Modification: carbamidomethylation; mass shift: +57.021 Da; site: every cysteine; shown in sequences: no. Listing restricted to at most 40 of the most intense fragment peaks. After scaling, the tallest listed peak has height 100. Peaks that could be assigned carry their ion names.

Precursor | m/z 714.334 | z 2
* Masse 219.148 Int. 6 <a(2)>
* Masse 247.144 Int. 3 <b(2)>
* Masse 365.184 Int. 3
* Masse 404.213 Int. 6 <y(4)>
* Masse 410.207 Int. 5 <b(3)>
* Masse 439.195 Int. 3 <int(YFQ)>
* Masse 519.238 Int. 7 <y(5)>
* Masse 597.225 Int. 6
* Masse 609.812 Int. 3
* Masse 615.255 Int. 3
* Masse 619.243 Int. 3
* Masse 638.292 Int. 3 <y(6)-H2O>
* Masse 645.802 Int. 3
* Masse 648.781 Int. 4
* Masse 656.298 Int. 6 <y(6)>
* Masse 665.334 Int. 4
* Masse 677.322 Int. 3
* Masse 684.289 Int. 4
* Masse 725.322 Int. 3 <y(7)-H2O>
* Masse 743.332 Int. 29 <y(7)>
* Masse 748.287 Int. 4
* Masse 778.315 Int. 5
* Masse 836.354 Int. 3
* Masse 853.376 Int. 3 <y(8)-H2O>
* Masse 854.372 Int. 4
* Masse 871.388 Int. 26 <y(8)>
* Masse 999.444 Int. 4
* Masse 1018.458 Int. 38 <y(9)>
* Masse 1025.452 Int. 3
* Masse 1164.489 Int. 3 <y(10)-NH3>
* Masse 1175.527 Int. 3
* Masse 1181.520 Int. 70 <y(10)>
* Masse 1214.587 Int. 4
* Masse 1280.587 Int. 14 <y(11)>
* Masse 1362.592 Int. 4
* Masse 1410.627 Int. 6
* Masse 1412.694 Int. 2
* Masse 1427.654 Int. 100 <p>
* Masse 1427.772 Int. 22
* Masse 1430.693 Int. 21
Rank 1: FVYFQSHDAADK - 0.99
PTMs: none
Chemical formula: C66H90N16O20
Theoretical neutral mass: 1426.6517 Da
Share of listed intensity explained: 73%
Backbone bonds with an ion: 8 of 11
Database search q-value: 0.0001
Protein match: Heterogeneous nuclear ribonucleoprotein A0 (Hnrnpa0, Q9CX86)
Species: Mus musculus
Observed mass: 1426.653 Da
Peptide ends: one end was not made by the enzyme

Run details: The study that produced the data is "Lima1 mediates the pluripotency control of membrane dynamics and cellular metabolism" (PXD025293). Sample organism: Mus musculus. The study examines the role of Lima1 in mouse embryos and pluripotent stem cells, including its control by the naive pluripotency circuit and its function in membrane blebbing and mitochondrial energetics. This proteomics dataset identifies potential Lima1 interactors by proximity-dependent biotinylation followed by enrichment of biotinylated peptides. Experimental condition: treatment: proximity-dependent biotinylation of Lima1 interactors; extract: anti-biotin antibody enrichment of biotinylated peptides. enzyme=trypsin. Which instrument? timsTOF Pro. Multiply charged fragments may be listed at their singly charged m/z, since the data were charge-deconvoluted.